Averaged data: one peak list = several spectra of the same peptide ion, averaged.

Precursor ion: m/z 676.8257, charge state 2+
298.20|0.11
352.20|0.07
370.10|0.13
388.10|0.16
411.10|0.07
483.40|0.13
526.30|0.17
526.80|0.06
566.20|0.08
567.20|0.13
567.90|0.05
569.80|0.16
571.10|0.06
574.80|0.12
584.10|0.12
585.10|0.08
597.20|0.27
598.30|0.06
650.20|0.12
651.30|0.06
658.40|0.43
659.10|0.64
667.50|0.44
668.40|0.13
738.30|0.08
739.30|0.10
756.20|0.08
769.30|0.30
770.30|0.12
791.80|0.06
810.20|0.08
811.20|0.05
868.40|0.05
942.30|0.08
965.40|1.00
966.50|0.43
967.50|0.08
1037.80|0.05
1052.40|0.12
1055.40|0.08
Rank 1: ADNSPVTAADIAAH
Estimated probability: 0.99
PTMs: none
Formula: C56H89N17O22
Intensity explained: 73%
Bonds covered: 8 of 13
Peak labels:
- 965.40: y10
- 667.50: p-18^2
- 966.50: y10+i
- 769.30: y8
- 597.20: y6
- 526.30: y5
- 388.10: b4
- 567.20: b6-17
- 483.40: y10^2
- 370.10: b4-18
- 1052.40: y11
- 650.20: y7-18
- 574.80: y12-18^2
- 770.30: y8+i
- 584.10: b6
- 298.20: y3
- 739.30: b8-17
- 756.20: b8
- 566.20: b6-18
- 810.20: b9-17
- 1055.40: b11
- 942.30: b10
- 738.30: b8-18
- 411.10: y4
- 598.30: y6+i
- 526.80: y11^2
- 651.30: y7-18+i
- 868.40: y9
- 811.20: b9-17+i

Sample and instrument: Organism of origin: Escherichia coli. Ions fragmented via CID. Fragment masses are of low resolution, good to about 0.5 m/z.